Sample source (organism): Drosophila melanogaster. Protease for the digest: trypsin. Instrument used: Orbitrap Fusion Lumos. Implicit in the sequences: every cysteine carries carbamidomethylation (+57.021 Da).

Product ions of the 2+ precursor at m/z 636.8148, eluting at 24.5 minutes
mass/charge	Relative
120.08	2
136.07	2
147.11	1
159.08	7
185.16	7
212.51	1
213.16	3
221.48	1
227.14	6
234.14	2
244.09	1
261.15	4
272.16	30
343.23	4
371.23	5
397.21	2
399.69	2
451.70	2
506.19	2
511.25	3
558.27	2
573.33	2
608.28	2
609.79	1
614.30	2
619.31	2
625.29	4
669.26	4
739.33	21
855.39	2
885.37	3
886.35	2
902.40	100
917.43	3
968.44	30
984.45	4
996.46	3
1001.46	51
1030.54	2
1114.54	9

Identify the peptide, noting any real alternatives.
SALVYNNNYSK - 0.99

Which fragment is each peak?
immonium Y = 136.07; y1 = 147.11; b2 = 159.08; int LV-CO = 185.16; int LV = 213.16; y2 = 234.14; b3 = 272.16; a4 = 343.23; b4 = 371.23; y3 = 397.21; y7^2 = 451.70; y4 = 511.25; y5-NH3 = 608.28; y5 = 625.29; y6 = 739.33; y7-NH3 = 885.37; y7 = 902.40; y8-NH3 = 984.45; y8 = 1001.46; y9 = 1114.54

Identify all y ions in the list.
y1, y2, y3, y4, y5, y6, y7, y8 and y9.